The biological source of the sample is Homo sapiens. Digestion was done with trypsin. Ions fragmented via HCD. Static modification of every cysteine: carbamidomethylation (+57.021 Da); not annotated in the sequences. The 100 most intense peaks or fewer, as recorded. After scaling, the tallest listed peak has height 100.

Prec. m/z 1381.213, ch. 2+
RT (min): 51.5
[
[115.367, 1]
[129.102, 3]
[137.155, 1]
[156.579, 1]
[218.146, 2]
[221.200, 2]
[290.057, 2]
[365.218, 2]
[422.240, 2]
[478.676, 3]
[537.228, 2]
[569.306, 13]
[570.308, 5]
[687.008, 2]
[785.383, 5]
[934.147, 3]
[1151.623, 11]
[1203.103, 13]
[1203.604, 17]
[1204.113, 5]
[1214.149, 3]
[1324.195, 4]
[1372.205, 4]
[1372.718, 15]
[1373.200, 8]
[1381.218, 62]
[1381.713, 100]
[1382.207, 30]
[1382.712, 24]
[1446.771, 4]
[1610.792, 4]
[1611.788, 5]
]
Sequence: DLKPENLLIDHQGYIQVTDFGFAK (confidence 90%)
Modifications: none | Elemental formula: C127H193N31O38 | Calculated mass: 2760.4123 Da | Share of listed intensity explained: 29% | Backbone bonds with an ion: 7 of 23 | Taxon: Homo sapiens | Order not fixed by the main ion series: D1-K3, P4-D10, H11-V17, T18-D19, A23-K24
Assigned peaks: 129.102 -> y1-18; 218.146 -> y2; 365.218 -> y3; 422.240 -> y4; 569.306 -> y5; 570.308 -> y5 M+1; 785.383 -> y7; 1151.623 -> b10; 1203.103 -> y21(2+); 1203.604 -> y21(2+) M+1; 1204.113 -> y21(2+) M+2; 1372.205 -> precursor-18(2+); 1372.718 -> precursor-17(2+); 1610.792 -> y14; 1611.788 -> y14 M+1